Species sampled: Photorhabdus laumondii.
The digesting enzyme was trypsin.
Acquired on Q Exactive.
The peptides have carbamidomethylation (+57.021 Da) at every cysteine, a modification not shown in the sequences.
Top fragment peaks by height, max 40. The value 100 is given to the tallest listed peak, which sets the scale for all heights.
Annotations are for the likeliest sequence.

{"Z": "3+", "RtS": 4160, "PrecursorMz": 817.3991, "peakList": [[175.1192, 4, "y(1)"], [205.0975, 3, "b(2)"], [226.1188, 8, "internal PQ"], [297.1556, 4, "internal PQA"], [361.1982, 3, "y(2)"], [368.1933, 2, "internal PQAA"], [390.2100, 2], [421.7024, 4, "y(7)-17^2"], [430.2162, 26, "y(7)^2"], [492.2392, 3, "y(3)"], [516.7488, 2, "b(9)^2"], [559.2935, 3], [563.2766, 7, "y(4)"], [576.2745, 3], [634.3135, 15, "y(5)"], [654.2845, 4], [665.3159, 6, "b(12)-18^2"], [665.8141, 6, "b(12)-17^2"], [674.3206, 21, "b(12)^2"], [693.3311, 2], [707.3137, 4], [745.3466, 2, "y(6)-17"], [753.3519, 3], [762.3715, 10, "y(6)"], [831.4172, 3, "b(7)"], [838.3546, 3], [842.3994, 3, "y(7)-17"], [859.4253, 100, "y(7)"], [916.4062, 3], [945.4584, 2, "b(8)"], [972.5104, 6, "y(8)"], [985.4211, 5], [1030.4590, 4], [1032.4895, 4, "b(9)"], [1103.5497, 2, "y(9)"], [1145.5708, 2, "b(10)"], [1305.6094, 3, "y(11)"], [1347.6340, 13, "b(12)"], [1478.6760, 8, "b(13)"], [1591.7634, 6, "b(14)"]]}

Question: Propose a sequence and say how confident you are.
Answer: FGLNYVHNSLSDMLPQAAMWR, 0.99

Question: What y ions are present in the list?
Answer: y1, y2, y3, y4, y5, y6, y7, y8, y9 and y11.